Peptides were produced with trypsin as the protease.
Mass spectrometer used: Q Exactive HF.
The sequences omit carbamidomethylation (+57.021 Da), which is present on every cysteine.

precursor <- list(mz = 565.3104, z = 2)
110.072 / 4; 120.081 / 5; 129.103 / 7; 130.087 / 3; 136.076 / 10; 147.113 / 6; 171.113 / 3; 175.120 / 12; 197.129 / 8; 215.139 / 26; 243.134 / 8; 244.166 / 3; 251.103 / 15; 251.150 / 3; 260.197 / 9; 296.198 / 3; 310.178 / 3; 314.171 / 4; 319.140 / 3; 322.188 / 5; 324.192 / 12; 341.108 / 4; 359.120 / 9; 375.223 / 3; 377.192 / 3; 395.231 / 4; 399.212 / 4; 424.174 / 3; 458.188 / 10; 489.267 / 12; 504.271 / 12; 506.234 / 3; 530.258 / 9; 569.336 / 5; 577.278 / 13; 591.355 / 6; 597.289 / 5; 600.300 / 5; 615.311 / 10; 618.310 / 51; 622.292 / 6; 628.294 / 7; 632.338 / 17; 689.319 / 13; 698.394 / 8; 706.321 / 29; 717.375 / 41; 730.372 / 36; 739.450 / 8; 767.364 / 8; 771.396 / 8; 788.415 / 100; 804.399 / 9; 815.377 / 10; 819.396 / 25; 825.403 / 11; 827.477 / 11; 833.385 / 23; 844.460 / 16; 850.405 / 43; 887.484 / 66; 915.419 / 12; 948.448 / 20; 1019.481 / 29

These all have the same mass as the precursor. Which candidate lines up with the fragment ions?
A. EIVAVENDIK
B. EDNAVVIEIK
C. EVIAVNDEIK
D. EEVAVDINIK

A = EIVAVENDIK. Compare the matched b and y ions: 9 for A, 4 for B, 6 for C and 2 for D.

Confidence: very strong, 99%
Interpreted peaks:
mz,ion
788.415,y7
887.484,y8
618.310,y5
717.375,y6
215.139,a2
324.192,b3-18
489.267,y4
458.188,VEND internal
260.197,y2
359.120,END internal
243.134,b2
129.103,y1-18
147.113,y1
600.300,y5-18
341.108,END-18 internal
395.231,b4-18
171.113,VA internal
375.223,y3
130.087,y1-17